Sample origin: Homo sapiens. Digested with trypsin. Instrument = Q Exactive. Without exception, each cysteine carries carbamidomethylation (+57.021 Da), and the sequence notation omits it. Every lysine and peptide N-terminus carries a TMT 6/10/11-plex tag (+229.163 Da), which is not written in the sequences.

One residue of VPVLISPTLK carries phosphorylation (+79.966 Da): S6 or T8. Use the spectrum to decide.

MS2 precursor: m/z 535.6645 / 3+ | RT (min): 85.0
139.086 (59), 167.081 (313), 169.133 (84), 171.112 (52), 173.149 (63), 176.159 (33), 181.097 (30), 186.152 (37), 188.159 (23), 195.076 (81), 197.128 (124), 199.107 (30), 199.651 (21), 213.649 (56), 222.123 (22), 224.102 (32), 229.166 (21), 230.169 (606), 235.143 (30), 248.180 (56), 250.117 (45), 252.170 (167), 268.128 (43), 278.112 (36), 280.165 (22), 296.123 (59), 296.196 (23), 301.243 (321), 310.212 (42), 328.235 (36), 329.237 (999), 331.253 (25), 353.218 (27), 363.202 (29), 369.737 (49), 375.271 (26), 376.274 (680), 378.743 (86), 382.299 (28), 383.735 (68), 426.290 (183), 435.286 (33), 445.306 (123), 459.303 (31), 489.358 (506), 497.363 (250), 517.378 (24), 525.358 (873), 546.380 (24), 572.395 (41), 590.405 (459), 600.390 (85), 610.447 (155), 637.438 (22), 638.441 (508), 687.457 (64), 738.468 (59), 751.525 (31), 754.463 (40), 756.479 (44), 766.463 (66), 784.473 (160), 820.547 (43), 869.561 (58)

Modification at S6 explains y3 at 590.405 and y4 at 687.457; modification at T8 does not. The site turns out to be S6: VPVLIS(+79.97)PTLK.

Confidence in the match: very high
Peak identities: [(169.133, "internal PV-CO"), (171.112, "internal PT-CO"), (181.097, "internal PT-H2O"), (197.128, "internal PV"), (199.107, "internal PT"), (230.169, "intact tag"), (301.243, "a1"), (310.212, "internal PVL"), (329.237, "b1"), (376.274, "y1"), (378.743, "y5-H3PO4(2+)"), (426.290, "b2"), (435.286, "y6-H3PO4(2+)"), (489.358, "y2"), (497.363, "a3"), (525.358, "b3"), (572.395, "y3-H2O"), (590.405, "y3"), (610.447, "a4"), (638.441, "b4"), (687.457, "y4"), (751.525, "b5"), (756.479, "y5-H3PO4"), (820.547, "b6-H3PO4"), (869.561, "y6-H3PO4")]